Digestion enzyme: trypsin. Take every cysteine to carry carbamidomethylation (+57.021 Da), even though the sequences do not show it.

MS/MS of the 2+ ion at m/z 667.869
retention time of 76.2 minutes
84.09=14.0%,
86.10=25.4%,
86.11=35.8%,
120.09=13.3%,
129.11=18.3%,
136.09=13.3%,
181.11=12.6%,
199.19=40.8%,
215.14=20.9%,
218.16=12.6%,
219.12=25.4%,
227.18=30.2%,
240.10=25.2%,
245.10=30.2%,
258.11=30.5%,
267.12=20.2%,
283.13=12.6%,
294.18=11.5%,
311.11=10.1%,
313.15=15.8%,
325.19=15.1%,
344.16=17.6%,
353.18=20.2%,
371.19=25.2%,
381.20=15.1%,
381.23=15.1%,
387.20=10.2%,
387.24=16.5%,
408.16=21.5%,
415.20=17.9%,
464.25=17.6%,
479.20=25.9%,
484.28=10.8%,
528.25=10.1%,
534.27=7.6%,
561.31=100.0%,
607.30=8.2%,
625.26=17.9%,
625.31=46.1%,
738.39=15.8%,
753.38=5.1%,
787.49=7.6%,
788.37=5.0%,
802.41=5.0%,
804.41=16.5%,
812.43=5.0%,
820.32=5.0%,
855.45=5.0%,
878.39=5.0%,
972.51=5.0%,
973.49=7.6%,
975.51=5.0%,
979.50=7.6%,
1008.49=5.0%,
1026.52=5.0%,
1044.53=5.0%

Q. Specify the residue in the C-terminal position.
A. K (lysine).

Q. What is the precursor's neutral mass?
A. Using (m/z − 1.00728) × 2, the mass is 1333.723 Da.

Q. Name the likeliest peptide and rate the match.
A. IIEQLIPM(ox)YAK
Conf.: very high

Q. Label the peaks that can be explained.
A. imm L/I 86.10, a2 199.19, b2 227.18, y5 2+ 313.15, IEQ-H2O internal 353.18, IEQ internal 371.19, PM(ox)Y internal 408.16, y4-CH4SO 464.25, PM(ox)YA internal 479.20, b4 484.28, y4 528.25, y5-CH4SO 561.31, y5 625.31, y6 738.39, y7-CH4SO 787.49